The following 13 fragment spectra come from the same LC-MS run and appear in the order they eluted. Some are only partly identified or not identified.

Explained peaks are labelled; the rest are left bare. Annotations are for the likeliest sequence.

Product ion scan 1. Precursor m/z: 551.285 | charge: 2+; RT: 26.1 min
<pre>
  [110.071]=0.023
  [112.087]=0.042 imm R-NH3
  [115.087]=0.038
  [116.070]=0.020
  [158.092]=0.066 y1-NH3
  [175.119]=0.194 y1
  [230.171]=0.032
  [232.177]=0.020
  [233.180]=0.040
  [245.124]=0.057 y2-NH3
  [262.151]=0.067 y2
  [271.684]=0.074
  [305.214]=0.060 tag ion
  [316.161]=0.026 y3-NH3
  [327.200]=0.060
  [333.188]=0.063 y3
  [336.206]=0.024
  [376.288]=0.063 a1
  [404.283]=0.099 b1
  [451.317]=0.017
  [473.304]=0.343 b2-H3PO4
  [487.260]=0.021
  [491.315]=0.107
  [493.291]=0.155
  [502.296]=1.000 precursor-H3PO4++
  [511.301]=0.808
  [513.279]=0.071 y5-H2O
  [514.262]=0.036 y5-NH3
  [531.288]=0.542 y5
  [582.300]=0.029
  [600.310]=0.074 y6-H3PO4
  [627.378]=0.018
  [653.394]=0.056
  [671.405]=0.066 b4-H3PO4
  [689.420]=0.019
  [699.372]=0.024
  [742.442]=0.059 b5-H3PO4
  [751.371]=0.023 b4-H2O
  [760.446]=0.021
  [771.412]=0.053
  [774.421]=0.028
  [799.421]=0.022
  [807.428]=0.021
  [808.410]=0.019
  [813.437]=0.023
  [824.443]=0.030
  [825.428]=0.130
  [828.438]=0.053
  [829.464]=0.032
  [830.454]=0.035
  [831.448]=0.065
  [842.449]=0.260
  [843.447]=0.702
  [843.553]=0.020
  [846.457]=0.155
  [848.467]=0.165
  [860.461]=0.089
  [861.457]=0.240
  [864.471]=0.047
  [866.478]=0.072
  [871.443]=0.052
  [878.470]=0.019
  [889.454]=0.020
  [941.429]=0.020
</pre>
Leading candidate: [TMTpro]-VS[Phospho]PTASR
Match confidence: very high, 99%
Other possibilities: none in contention

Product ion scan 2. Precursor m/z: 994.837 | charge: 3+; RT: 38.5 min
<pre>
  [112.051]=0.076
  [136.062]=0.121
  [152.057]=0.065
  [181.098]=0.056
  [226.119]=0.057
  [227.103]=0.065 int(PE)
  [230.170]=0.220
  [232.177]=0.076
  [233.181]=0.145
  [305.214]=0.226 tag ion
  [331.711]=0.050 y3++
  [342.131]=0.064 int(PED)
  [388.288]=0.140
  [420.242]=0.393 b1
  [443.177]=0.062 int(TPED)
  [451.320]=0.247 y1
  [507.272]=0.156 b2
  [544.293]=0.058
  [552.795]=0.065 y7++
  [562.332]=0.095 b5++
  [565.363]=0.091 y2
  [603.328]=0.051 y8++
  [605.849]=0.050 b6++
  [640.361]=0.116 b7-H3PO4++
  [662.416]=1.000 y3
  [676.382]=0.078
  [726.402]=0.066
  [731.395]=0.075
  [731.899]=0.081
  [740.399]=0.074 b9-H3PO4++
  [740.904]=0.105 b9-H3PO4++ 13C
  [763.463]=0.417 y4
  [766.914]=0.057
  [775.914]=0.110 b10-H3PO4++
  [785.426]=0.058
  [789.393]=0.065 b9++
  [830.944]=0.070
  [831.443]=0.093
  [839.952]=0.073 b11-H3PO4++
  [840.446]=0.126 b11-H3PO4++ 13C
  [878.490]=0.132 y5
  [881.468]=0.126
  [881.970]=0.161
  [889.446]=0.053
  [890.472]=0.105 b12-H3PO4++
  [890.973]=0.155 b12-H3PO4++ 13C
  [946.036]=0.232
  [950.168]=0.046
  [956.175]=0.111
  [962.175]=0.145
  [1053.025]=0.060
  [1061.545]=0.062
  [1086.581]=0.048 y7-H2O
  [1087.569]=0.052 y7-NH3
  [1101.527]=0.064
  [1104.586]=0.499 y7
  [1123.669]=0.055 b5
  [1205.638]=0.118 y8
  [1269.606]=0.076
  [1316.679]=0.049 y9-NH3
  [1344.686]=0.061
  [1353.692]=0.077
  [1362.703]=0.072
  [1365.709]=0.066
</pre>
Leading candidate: [TMTpro]-DSPSK[TMTpro]SS[Phospho]AEAQTPEDTPNK[TMTpro] isolated at M+1
Match confidence: high, 90%
Other possibilities: [TMTpro]-DSPSK[TMTpro]S[Phospho]SAEAQTPEDTPNK[TMTpro] isolated at M+1 (very low, 10%)
These differ only in where the modification sits.

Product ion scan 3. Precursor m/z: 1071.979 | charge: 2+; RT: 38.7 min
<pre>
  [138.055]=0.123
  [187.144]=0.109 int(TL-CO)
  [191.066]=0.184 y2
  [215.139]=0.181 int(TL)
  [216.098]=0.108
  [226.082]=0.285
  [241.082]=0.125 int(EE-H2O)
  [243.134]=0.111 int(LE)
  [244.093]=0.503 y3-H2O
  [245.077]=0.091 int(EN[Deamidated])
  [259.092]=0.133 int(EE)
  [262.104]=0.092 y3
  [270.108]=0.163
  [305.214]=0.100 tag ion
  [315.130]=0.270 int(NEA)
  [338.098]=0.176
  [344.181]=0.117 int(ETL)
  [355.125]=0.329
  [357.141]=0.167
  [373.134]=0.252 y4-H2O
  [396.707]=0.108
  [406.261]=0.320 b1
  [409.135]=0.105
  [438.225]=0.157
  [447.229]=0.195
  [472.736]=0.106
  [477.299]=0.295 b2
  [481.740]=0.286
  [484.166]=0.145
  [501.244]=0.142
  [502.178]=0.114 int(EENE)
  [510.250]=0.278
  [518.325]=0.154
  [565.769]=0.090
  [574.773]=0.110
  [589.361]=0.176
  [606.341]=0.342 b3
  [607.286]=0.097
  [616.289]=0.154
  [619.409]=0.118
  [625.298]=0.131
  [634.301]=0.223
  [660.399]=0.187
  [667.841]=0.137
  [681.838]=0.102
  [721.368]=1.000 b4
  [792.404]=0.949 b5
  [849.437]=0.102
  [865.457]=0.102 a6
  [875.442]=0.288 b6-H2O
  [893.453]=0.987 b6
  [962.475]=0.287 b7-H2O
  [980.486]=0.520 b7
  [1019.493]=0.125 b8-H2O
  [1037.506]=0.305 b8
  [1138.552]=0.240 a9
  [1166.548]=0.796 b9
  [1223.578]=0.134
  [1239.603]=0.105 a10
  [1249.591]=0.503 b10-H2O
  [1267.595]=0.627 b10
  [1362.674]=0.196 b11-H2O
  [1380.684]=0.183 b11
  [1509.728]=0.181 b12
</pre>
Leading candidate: [TMTpro]-TAEN[Deamidated]ATSGETLEENEAGD
Match confidence: very high, 99%
Other possibilities: none in contention

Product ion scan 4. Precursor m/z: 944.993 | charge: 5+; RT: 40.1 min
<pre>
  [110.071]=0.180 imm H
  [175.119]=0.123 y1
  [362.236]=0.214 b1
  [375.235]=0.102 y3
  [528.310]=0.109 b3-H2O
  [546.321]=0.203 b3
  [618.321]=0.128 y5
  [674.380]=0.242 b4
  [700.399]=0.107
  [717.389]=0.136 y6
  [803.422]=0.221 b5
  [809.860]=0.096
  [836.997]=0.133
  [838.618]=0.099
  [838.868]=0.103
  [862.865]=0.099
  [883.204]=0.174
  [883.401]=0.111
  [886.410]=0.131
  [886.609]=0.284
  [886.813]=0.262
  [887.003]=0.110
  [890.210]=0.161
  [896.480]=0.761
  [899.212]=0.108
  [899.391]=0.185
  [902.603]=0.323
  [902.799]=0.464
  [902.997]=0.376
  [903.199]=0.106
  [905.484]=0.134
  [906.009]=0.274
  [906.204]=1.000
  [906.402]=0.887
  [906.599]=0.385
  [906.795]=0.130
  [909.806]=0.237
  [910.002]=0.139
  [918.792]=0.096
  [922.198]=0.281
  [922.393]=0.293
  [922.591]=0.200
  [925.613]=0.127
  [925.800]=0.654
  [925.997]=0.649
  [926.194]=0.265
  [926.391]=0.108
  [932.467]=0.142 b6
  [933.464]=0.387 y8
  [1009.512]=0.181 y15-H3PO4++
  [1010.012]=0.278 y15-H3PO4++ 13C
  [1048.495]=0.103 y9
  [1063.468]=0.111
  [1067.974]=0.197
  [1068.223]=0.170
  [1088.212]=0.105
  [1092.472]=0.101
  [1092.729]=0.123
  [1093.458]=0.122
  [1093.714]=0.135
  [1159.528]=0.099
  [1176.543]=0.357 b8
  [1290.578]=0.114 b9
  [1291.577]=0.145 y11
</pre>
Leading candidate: [TMTpro]-GPSQEEEDNHS[Phospho]DEEDRAS[Phospho]EPK[TMTpro]S[Phospho]QDQDSEVNELSR
Match confidence: moderate, 80%
Other possibilities: none in contention

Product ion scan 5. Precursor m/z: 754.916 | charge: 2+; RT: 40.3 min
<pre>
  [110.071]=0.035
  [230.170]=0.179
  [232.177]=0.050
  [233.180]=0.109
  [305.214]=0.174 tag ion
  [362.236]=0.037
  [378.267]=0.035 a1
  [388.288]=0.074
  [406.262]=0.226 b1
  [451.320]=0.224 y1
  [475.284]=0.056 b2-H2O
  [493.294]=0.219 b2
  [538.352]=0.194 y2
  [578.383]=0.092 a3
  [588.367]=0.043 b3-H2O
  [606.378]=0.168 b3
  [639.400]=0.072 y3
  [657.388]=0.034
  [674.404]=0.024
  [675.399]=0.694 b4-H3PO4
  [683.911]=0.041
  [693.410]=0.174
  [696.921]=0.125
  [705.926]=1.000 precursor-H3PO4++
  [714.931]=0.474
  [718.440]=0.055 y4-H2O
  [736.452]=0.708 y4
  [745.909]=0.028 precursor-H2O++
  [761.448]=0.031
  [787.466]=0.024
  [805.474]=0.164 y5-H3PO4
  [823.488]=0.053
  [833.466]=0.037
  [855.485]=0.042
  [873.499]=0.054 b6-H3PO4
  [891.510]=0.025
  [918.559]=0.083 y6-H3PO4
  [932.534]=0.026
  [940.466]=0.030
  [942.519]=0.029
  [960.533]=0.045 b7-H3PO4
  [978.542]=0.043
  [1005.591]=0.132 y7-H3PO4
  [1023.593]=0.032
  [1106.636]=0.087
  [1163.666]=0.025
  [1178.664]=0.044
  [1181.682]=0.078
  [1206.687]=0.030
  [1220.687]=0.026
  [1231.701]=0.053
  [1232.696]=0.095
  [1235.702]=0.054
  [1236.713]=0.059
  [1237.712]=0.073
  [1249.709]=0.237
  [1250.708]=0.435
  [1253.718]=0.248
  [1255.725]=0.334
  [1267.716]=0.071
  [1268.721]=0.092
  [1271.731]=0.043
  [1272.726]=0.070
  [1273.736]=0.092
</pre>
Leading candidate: [TMTpro]-TSLS[Phospho]PTSK[TMTpro]
Match confidence: very high, 99%
Other possibilities: none in contention

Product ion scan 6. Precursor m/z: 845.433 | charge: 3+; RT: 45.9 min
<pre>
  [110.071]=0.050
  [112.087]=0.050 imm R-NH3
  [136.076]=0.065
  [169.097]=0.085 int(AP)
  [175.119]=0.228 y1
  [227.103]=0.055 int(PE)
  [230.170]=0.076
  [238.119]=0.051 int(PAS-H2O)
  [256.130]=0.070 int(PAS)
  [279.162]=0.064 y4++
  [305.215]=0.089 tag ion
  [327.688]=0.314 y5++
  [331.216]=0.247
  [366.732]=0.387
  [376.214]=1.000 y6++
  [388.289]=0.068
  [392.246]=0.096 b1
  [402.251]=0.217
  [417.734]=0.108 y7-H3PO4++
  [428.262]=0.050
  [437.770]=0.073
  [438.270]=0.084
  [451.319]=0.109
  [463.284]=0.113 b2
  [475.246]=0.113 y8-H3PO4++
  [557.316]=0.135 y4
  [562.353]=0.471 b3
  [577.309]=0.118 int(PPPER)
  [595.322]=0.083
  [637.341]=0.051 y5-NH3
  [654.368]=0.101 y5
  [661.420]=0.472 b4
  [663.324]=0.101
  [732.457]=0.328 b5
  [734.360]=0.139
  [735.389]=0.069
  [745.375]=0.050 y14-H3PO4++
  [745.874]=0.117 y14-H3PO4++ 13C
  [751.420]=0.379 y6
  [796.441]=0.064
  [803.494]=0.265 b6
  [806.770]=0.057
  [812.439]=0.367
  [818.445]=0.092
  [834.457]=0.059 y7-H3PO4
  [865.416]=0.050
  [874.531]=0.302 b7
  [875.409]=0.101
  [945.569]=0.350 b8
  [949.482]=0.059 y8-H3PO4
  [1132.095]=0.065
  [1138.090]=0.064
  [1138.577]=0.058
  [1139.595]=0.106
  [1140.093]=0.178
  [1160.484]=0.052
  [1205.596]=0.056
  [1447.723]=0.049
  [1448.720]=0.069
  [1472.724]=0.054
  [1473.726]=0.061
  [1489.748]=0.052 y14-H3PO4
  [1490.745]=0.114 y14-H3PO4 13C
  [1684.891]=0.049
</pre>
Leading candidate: [TMTpro]-SAVVAAAAPASVADDT[Phospho]PPPERR isolated at M+2
Match confidence: very high, 99%
Other possibilities: none in contention

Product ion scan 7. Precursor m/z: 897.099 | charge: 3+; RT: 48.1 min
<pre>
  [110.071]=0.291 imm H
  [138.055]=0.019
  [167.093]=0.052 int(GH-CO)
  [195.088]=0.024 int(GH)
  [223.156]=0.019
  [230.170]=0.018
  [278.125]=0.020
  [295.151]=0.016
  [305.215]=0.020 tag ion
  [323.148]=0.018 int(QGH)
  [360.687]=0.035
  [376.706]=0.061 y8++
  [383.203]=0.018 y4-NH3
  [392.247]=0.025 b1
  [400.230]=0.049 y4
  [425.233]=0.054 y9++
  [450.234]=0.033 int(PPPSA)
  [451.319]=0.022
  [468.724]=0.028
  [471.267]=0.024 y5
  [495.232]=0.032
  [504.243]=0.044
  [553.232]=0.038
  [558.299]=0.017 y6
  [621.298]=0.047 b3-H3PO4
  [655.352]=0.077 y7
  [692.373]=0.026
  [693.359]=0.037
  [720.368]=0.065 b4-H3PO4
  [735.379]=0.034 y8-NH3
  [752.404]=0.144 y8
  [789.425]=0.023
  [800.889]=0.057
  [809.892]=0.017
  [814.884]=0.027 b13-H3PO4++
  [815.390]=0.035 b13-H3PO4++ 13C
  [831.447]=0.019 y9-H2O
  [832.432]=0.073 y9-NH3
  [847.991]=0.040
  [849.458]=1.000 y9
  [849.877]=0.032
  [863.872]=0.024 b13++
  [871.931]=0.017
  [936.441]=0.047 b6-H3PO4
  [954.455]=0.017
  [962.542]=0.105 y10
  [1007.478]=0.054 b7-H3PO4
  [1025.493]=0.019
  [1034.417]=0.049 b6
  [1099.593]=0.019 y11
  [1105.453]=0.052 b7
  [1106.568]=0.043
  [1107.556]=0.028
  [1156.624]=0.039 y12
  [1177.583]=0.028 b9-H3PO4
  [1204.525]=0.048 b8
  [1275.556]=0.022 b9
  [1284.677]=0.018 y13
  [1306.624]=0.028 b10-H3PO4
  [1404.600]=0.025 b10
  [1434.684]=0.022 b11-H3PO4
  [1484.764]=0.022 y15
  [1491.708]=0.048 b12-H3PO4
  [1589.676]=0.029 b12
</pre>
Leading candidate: [TMTpro]-SC[Carbamidomethyl]S[Phospho]VTDAVAEQGHLPPPSAPAGR isolated at M+1
Match confidence: moderate, 80%
Other possibilities: [TMTpro]-S[Phospho]C[Carbamidomethyl]SVTDAVAEQGHLPPPSAPAGR isolated at M+1 (very low, 15%)
These differ only in where the modification sits.

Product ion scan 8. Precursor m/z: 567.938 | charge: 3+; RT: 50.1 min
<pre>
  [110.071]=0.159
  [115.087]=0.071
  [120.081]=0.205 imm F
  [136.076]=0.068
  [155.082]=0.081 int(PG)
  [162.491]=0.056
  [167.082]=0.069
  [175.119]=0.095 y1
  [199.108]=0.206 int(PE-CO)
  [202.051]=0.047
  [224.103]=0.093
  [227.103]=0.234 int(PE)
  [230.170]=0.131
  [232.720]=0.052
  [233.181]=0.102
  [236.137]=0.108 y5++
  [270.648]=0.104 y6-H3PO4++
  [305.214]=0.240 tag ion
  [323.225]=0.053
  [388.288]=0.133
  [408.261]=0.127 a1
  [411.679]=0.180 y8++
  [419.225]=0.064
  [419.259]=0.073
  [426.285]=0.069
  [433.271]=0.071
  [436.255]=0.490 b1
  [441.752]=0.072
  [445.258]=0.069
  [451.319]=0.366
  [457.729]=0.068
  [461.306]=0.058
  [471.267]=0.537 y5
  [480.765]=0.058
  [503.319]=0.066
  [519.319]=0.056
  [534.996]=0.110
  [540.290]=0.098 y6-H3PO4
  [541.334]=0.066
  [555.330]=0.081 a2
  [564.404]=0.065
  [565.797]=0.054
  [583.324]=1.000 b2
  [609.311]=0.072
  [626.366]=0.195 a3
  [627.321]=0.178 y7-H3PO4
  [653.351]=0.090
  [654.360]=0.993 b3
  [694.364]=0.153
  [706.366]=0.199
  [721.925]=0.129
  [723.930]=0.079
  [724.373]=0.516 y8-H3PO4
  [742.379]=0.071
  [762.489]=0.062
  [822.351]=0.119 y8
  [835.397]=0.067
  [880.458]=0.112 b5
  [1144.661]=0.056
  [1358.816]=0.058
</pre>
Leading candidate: [TMTpro]-MFAPEPSS[Phospho]PGAAR
Match confidence: high, 95%
Other possibilities: none in contention

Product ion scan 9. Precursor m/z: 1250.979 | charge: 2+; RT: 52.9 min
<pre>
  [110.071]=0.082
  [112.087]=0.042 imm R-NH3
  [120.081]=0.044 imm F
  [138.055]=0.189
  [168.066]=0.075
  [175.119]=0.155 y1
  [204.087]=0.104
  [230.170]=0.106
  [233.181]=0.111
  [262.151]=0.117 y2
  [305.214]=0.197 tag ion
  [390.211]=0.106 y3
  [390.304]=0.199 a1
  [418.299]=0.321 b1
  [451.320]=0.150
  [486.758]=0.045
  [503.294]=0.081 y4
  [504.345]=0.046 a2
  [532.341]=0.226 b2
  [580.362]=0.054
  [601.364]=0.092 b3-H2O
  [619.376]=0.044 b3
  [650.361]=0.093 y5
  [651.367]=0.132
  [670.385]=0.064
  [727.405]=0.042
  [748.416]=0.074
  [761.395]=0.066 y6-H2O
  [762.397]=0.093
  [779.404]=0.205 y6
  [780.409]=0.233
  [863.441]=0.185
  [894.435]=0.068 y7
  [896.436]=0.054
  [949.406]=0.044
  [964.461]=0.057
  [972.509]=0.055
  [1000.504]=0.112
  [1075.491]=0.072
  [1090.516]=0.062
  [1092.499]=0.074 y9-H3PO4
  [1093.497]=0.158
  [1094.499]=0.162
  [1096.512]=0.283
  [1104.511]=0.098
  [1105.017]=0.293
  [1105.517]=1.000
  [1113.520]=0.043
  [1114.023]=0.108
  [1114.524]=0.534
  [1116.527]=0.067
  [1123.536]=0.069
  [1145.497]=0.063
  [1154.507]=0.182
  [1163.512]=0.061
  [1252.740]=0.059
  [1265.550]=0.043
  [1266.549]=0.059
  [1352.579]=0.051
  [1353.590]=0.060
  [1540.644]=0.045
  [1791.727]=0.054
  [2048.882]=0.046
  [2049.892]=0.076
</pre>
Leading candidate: [TMTpro]-INSS[Phospho]GES[Phospho]GDES[Phospho]DEFLQSR
Match confidence: moderate, 70%
Other possibilities: [TMTpro]-INS[Phospho]SGES[Phospho]GDES[Phospho]DEFLQSR (very low, 10%); [TMTpro]-INS[Phospho]S[Phospho]GESGDES[Phospho]DEFLQSR (very low, 10%); [TMTpro]-INS[Phospho]S[Phospho]GES[Phospho]GDESDEFLQSR (very low, 5%)
These differ only in where the modification sits.

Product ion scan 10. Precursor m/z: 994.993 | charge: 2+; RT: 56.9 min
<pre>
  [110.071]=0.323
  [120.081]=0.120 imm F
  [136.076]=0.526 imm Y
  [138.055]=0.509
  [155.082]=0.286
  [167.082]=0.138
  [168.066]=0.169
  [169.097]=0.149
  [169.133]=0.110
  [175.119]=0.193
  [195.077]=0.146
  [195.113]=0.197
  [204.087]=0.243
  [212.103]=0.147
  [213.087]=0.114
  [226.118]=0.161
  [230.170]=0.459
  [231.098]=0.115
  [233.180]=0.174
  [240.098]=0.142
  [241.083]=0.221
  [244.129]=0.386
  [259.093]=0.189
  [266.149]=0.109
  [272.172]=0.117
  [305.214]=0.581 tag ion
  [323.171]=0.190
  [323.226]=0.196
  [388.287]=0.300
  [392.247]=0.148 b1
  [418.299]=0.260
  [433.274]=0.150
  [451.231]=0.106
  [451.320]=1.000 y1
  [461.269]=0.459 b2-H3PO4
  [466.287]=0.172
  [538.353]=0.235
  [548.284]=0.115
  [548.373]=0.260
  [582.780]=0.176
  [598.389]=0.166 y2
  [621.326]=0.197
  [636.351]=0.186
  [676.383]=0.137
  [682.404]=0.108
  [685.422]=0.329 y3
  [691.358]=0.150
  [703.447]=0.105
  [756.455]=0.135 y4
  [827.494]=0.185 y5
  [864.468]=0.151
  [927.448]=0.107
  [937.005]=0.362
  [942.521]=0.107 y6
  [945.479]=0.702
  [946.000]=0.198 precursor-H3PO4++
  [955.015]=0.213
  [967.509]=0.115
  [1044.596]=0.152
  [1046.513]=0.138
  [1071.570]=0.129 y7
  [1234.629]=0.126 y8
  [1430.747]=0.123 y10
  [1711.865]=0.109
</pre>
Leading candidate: [TMTpro]-SS[Phospho]PVYEDAASFK[TMTpro]
Match confidence: very high, 98%
Other possibilities: none in contention

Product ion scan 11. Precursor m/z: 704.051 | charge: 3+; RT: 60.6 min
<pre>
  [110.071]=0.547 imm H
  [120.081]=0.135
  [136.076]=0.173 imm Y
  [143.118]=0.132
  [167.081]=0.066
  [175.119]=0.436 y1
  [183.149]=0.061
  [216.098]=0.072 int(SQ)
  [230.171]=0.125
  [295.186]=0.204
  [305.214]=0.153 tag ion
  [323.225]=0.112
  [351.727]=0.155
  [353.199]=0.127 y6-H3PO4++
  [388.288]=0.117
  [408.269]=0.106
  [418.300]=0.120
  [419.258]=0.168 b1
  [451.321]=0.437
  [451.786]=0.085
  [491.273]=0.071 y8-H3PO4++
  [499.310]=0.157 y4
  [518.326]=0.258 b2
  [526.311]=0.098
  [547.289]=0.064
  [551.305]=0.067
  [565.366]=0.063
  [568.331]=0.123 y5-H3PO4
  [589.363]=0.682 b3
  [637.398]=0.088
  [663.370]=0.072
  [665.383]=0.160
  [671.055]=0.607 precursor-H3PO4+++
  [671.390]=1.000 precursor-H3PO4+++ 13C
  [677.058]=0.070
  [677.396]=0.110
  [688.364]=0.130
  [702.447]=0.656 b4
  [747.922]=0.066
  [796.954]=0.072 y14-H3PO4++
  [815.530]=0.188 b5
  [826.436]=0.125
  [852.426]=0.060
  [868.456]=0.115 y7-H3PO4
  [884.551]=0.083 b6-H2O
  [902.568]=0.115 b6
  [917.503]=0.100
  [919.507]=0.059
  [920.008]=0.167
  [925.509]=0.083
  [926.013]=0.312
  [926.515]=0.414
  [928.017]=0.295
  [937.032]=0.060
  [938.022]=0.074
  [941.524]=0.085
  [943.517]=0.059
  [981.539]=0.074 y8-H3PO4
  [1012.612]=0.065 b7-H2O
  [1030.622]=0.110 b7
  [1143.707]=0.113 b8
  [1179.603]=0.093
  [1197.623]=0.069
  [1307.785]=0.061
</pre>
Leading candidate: [TMTpro]-NVALLSQLYHS[Phospho]PARR isolated at M+1
Match confidence: very high, 99%
Other possibilities: none in contention

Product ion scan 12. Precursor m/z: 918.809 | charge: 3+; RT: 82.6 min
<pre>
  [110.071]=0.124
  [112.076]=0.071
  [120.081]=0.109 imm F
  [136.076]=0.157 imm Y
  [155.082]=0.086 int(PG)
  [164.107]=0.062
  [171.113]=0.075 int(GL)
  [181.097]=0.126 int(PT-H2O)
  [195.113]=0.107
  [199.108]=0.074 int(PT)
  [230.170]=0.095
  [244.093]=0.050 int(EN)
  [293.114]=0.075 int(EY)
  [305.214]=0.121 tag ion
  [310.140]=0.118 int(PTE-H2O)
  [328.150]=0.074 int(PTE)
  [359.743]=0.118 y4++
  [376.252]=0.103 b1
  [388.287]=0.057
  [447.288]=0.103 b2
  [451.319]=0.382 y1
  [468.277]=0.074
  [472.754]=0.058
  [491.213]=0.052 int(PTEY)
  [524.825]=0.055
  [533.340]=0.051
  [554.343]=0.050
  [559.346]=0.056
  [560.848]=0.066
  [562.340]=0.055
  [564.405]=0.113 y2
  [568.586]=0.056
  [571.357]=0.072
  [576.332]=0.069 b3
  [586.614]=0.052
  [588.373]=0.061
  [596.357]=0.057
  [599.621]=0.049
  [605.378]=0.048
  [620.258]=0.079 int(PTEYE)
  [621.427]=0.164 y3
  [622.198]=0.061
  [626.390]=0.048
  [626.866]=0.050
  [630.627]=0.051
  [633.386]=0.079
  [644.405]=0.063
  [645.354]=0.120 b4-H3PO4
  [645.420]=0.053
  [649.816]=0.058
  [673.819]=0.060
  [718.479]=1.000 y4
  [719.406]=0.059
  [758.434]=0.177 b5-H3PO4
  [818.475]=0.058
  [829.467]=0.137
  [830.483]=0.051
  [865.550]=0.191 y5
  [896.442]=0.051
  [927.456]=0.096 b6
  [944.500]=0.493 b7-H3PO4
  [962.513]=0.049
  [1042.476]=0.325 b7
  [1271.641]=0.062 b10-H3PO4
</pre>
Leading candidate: [TMTpro]-AAES[Phospho]LADPTEYENLFPGLK[TMTpro] isolated at M+1
Match confidence: high, 95%
Other possibilities: none in contention

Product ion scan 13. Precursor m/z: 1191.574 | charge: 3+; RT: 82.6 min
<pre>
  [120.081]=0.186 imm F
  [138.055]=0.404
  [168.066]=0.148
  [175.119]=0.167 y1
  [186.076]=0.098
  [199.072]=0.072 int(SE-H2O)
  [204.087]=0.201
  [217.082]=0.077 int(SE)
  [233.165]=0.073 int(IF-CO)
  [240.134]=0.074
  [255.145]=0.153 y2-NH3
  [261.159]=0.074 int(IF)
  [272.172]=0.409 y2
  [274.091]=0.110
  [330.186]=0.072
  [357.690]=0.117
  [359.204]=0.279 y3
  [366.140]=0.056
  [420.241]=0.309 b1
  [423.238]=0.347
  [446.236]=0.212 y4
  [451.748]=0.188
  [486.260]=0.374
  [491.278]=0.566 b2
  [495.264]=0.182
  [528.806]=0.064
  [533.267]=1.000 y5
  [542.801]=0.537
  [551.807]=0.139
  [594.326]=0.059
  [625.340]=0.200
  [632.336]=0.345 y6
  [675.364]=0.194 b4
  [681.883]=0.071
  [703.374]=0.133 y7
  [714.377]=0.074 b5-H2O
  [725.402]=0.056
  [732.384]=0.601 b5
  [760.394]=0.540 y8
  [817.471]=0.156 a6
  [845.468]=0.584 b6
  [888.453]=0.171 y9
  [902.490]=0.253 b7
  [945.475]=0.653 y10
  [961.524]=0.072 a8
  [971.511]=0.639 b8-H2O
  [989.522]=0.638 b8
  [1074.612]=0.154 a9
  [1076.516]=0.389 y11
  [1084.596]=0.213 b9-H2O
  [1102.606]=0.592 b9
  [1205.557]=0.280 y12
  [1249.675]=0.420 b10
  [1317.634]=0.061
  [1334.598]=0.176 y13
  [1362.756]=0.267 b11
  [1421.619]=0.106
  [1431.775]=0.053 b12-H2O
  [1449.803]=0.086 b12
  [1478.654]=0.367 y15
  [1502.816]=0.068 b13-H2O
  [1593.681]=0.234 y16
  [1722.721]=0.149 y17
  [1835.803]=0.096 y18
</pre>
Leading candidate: [TMTpro]-DAPSGIGSIFLSASELEDGSEEMGQGAVSSSPR isolated at M+1
Match confidence: very high, 99%
Other possibilities: none in contention

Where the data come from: Sample from Homo sapiens. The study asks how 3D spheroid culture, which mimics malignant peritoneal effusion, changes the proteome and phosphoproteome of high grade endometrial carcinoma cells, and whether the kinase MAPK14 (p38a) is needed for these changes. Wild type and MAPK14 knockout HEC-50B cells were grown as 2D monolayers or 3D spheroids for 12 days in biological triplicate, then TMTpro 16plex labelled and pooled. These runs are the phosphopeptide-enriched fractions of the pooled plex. Conditions of this sample: strain: HEC-50B; material: cells; time: 12 days culture; extract: phosphopeptides (Fe-NTA enrichment); mixed conditions: wild type and MAPK14 knockout, 2D monolayer and 3D spheroid; fraction: 1. Proteins were subjected to digestion with trypsin. Instrument and fragmentation method: Orbitrap Exploris 480, HCD.